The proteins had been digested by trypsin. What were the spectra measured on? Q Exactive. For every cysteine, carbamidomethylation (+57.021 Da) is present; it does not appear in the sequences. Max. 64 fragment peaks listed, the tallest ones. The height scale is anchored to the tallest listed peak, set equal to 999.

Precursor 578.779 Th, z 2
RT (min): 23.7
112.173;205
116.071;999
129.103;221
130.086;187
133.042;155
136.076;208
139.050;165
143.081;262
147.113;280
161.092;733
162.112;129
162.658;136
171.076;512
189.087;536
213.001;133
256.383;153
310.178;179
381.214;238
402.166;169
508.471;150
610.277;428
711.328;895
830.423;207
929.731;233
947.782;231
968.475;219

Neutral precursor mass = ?
Multiplying (m/z − 1.00728) by 2 gives a neutral mass of 1155.543 Da.

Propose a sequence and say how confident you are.
#1 STSGLTGGDAYK, probability 99%

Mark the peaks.
m/z 129.103: y1-H2O
m/z 130.086: y1-NH3
m/z 136.076: imm Y
m/z 147.113: y1
m/z 161.092: a2
m/z 171.076: b2-H2O
m/z 189.087: b2
m/z 310.178: y2
m/z 381.214: y3
m/z 610.277: y6
m/z 711.328: y7
m/z 968.475: y10

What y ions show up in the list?
y1, y2, y3, y6, y7 and y10.